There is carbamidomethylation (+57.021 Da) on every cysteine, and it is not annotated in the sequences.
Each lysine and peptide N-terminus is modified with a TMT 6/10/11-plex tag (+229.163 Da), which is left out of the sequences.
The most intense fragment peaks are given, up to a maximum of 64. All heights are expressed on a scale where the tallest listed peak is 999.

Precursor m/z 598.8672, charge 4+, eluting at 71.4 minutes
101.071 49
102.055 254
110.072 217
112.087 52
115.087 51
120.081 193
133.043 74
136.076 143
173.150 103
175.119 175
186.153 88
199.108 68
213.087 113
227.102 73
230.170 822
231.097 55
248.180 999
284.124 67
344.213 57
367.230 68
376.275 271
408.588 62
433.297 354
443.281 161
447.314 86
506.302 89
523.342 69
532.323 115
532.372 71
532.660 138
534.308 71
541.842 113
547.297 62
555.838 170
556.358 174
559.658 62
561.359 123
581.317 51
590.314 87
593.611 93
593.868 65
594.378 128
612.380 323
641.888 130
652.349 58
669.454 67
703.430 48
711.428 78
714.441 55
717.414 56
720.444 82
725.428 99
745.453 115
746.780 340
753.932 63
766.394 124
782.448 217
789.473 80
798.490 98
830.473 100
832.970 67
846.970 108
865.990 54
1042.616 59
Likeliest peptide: NVLLEGVRPSRPEALVGK 99%
PTMs: only the fixed ones; Precursor mass error: +1.2 ppm; Matched intensity: 33%; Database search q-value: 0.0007; Taxon: Canis lupus; Measured neutral mass: 2391.440 Da; Order not fixed by the main ion series: G6-R8, P9-E13, A14-V16
Peak identities: y1 = 376.275; y2 = 433.297; y10²⁺ = 641.888; y13³⁺ = 532.323; b1 = 344.213; b2 = 443.281; b4 = 669.454; b5 = 798.490; b13³⁺ = 559.658; y11-NH3²⁺ = 711.428; y13-NH3²⁺ = 789.473; b13-NH3²⁺ = 830.473; b14-NH3²⁺ = 865.990; imm(E) = 102.055; imm(R-NH3) = 112.087; cleaved tag = 230.170; y13³⁺ iso1 = 532.660

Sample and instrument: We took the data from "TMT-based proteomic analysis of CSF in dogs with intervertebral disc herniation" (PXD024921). The sample material stems from Canis lupus familiaris. The digesting enzyme was trypsin. Instrument for these spectra: Q Exactive Plus.